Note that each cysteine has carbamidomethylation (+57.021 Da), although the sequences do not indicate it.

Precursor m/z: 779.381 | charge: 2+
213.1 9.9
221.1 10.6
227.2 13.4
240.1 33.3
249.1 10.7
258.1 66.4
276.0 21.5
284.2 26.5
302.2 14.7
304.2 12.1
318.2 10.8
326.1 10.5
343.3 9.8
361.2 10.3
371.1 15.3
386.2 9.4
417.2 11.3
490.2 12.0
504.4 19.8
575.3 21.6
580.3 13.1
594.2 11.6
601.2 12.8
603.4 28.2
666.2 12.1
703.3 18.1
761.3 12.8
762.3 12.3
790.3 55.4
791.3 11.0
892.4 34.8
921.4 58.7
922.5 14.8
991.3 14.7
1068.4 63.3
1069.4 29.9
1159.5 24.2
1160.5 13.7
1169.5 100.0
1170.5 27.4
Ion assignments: y2+ (304.2) | y3+ (417.2) | y4+ (504.4) | y5+ (575.3) | y6+ (703.3) | y7+ (790.3) | y8+ (921.4) | y9+ (1068.4) | y10+ (1169.5) | b3+ (276.0) | b5+ (490.2) | b3-H2O+ (258.1) | b4-H2O+ (371.1) | a4+ (361.2) | y7+ M+1 (791.3) | y8+ M+1 (922.5) | y9+ M+1 (1069.4) | y10+ M+1 (1170.5)
Potential peptides: {"STSITFMSQASIER": "99%"}
Modified residues: none
Bond coverage: 10 of 13
Protein: Urease subunit alpha (ureC, P77837)
Protein's organism: Bacillus subtilis
Neutral mass: 1556.747 Da
Order not fixed by the main ion series: S1-S3, E13-R14

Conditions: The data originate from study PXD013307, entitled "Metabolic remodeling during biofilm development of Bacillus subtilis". The sample comes from Bacillus subtilis subsp. subtilis NCIB 3610 = ATCC 6051 = DSM 10. Sample details: strain: NCIB 3610; material: pellicle biofilm cells; time: 28 h. For digestion, trypsin was used. Fragmentation used: HCD. The fragment scans are low resolution (about ±0.5 m/z).